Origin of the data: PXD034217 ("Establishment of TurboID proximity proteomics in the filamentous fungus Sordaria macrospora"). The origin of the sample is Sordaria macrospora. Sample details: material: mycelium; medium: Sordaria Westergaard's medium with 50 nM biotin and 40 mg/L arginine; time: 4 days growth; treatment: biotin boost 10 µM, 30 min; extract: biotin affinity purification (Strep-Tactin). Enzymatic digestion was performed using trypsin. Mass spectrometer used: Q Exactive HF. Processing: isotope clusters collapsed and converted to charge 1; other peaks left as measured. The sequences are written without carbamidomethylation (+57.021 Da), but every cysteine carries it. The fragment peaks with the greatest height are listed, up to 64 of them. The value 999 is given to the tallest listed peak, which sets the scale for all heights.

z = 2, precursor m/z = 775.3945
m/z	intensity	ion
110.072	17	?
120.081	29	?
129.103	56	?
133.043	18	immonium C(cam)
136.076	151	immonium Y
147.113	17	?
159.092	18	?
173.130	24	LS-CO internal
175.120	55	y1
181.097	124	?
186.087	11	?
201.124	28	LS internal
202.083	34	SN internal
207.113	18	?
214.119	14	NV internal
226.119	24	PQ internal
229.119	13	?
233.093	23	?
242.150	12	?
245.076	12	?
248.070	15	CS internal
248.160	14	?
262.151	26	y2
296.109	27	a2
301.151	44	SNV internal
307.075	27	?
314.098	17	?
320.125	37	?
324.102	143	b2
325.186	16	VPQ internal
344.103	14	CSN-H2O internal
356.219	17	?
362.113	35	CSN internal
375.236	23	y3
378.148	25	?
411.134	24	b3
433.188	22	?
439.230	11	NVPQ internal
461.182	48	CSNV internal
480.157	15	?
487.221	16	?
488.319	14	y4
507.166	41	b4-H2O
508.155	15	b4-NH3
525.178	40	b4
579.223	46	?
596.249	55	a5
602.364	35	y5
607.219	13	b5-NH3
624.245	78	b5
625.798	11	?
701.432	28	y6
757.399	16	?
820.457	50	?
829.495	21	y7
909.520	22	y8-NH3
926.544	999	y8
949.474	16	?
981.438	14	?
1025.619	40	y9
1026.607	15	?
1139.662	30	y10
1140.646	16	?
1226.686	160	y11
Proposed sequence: YCSNVPQVNLLSR [very strong, 99%]
Modified residues: only the fixed ones; Chemical formula: C66H108N20O21S; Precursor error: +1.7 ppm; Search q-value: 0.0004; From protein: Importin N-terminal domain-containing protein (SMACR_04482, A0A8S9A044); Protein positions: 622-634; Taxon: Sordaria macrospora; Neutral mass: 1548.774 Da; Order not shown by the fragments: Y1-C2